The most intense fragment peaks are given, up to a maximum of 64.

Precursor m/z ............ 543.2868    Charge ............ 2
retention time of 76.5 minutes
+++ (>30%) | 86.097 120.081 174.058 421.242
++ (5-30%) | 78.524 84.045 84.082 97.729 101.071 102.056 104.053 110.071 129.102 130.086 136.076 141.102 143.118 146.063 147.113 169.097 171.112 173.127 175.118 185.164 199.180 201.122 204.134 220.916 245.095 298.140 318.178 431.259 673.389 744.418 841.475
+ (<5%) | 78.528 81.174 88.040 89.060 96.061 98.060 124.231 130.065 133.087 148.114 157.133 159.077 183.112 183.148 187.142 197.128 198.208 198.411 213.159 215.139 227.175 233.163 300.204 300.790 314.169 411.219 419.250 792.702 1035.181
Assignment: [Acetyl]-MAPAEILNGK, 99%
Modifications: acetylation on the N-terminus
Elemental formula: C47H80N12O15S
Share of listed intensity explained: 64%
Protein match: C-1-tetrahydrofolate synthase, cytoplasmic (MTHFD1, P11586)
Residues: 1-10
Measured neutral mass: 1084.559 Da
Residues the ladder does not order: E5-I6
What each peak is: imm(E-H2O) (84.045), imm(K-NH3) (84.082), imm(L/I) (86.097), imm(E) (102.056), imm(M) (104.053), y1-H2O (129.102), y1-NH3 (130.086), AP-CO internal (141.102), a1 (146.063), y1 (147.113), AP internal (169.097), b1 (174.058), IL-CO internal (199.180), y2 (204.134), IL internal (227.175), b2 (245.095), PAE internal (298.140), AEI internal (314.169), y3 (318.178), y8++ (421.242), y4 (431.259), y6 (673.389), y7 (744.418), y8 (841.475)

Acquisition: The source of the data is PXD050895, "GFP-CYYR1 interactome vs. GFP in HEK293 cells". This sample is of Homo sapiens origin. Digestion enzyme: trypsin. Tandem mass spectra were obtained on Q Exactive HF-X by means of HCD fragmentation.